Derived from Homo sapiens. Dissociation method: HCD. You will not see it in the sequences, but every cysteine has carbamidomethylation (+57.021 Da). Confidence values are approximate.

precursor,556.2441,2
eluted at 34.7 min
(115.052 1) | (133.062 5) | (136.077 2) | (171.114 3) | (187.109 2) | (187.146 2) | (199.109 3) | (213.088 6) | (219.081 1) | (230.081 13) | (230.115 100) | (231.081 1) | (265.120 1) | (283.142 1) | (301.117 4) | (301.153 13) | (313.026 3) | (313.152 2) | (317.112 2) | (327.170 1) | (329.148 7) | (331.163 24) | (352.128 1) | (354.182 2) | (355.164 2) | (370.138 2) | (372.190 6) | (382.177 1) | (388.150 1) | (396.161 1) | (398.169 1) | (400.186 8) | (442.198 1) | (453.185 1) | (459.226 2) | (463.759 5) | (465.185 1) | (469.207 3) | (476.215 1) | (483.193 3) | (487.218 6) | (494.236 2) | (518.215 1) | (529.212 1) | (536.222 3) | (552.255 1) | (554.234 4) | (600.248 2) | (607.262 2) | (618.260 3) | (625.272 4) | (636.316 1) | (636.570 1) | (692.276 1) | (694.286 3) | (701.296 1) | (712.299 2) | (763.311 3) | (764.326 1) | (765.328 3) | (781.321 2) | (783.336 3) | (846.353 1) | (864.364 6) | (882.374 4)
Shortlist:
1) GGDVASMYTPN 99%
Mods: none
Elemental formula: C46H70N12O18S
Theoretical neutral mass: 1110.4652 Da
Mass error: +7.6 ppm
Matched intensity: 82%
Organism: Homo sapiens
Order not shown by the fragments: none
Peak identities: 230.115 y2, 331.163 y3, 230.081 b3, 301.153 a4, 400.186 b5, 329.148 b4, 864.364 b9-H2O, 213.088 y2-NH3, 372.190 a5, 487.218 b6, 133.062 y1, 882.374 b9, 625.272 y5, 483.193 int. SMYT, 469.207 b6-H2O, 199.109 int. TP, 765.328 y7-H2O, 783.336 y7, 618.260 b7, 763.311 b8-H2O, 694.286 y6-H2O, 171.114 int. VA, 600.248 b7-H2O, 712.299 y6, 607.262 y5-H2O, 459.226 a6, 781.321 b8, 313.152 y3-H2O, 136.077 imm. Y, 476.215 y4-H2O, 265.120 int. YT, 382.177 b5-H2O, 396.161 int. MYT, 219.081 int. SM, 453.185 int. ASMY, 115.052 b2